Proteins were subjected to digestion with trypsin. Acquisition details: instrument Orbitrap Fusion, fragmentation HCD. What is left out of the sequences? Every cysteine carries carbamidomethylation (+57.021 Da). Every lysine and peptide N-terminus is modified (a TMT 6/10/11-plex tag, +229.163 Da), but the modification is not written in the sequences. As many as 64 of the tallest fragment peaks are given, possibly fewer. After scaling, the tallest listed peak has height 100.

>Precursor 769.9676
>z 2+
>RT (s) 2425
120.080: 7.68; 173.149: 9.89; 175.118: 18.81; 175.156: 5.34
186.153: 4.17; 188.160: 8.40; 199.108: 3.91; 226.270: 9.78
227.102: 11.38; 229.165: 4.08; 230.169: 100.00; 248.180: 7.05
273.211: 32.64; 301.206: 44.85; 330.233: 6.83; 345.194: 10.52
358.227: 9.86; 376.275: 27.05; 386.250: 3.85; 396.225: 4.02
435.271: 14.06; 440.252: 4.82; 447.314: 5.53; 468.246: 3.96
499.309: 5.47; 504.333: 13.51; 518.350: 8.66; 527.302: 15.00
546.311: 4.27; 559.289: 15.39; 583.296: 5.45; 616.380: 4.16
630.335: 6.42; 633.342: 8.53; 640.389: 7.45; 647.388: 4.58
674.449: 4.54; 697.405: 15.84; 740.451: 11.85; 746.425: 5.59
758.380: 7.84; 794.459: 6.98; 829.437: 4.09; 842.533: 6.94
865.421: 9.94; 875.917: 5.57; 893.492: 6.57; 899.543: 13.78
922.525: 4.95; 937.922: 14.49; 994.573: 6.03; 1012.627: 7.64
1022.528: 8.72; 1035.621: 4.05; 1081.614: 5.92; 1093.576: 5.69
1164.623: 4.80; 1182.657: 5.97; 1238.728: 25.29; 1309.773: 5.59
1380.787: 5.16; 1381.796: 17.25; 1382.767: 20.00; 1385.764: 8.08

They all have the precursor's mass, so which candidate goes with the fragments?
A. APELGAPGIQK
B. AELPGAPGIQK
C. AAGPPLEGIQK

A (APELGAPGIQK). Matches among the b and y ions: 14 for A, 12 for B and 7 for C.

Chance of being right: 0.99
Ions assigned: 230.17 -> cleaved tag; 273.21 -> a1; 301.21 -> b1; 376.28 -> y1; 386.25 -> y5^2; 396.23 -> internal PGIQ; 468.25 -> internal PELGA; 499.31 -> a3; 504.33 -> y2; 527.30 -> b3; 640.39 -> b4; 674.45 -> y4; 697.41 -> b5; 842.53 -> y6; 899.54 -> y7; 922.53 -> b8; 1012.63 -> y8; 1035.62 -> b9; 1238.73 -> y10